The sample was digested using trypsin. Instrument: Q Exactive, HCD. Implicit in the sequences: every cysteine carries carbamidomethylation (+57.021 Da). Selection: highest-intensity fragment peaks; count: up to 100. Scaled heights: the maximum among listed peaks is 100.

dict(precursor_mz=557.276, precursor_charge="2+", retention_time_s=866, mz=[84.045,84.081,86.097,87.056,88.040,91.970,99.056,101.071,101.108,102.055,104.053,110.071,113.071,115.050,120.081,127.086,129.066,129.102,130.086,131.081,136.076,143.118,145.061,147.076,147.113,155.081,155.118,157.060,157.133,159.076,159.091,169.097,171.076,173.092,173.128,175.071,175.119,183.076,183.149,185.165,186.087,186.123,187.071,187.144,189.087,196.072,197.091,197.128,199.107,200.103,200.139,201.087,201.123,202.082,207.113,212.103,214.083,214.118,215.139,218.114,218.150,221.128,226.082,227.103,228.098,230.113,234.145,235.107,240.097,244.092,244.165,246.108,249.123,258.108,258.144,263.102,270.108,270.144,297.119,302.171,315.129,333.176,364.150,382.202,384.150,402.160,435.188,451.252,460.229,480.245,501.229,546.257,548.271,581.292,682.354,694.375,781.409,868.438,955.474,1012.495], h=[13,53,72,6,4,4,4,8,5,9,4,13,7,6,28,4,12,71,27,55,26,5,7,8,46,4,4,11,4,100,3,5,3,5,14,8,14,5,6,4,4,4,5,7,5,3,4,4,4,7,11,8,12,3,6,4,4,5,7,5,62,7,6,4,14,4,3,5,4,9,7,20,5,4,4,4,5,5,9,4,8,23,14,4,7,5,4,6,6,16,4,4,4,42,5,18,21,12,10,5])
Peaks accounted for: K-17 immonium 84.08, L/I immonium 86.10, D immonium 88.04, K immonium 101.11, F immonium 120.08, y1-18 129.10, y1-17 130.09, a2 131.08, internal GS 145.06, internal SS-28 147.08, y1 147.11, internal SS-18 157.06, b2 159.08, internal SS 175.07, internal DA 187.07, internal IT-28 187.14, internal IT-18 197.13, y2-18 200.14, y2-17 201.12, internal IT 215.14, a3 218.11, y2 218.15, internal TF-28 221.13, b3-18 228.10, internal FD-28 235.11, b3 246.11, internal TF 249.12, internal FD 263.10, internal SIT 302.17, b4-18 315.13, y3 333.18, internal TFD 364.15, y7-18^2 382.20, b5-18 402.16, internal TFDA 435.19, y4 480.25, parent-18^2 548.27, y5 581.29, y6 694.38, y7 781.41, y8 868.44, y9 955.47, y10 1012.50
Suggested sequence: TGSSSITFDAK
Confidence in the match: almost certain
PTMs: none | Share of listed intensity explained: 71% | Bonds covered: 10 of 10 | Order not fixed by the main ion series: none